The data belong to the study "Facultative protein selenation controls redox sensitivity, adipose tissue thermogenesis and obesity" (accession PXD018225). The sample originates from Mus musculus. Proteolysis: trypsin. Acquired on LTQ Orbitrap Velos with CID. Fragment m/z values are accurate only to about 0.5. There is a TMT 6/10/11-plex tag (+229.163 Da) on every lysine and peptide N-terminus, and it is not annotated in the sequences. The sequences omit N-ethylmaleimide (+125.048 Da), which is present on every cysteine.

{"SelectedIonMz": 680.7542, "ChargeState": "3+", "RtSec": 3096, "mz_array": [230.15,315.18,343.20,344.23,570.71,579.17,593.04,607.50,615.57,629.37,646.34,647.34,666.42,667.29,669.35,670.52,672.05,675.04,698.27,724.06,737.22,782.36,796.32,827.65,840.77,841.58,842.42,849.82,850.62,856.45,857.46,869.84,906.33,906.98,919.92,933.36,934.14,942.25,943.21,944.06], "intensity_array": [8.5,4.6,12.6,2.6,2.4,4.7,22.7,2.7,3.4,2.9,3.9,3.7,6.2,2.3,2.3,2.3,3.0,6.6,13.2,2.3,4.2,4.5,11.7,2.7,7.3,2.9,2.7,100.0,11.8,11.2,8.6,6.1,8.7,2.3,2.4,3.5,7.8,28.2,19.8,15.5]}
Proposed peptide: LPQTGTKPLPVFQR
Estimated confidence: confident, 99%
Mods: only the fixed ones
Molecular formula: C89[13C]8H160N22[15N]2O23
Calculated monoisotopic mass: 2039.2297 Da
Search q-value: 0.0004
Protein match: Nesprin-2 (Syne2, Q6ZWQ0)
Residues: 3946-3959
Species: Mus musculus
Neutral mass: 2039.241 Da
Order not shown by the fragments: P2-T4, G5-T6, P8-L9, P10-V11, F12-R14
Interpreted peaks:
  315.18 a1+
  343.20 b1+
  593.04 b7++
  607.50 y8++
  629.37 y5-NH3+
  646.34 y5+
  669.35 b4+
  698.27 b9++ or a5+
  796.32 b11++
  849.82 y13++
  856.45 y7+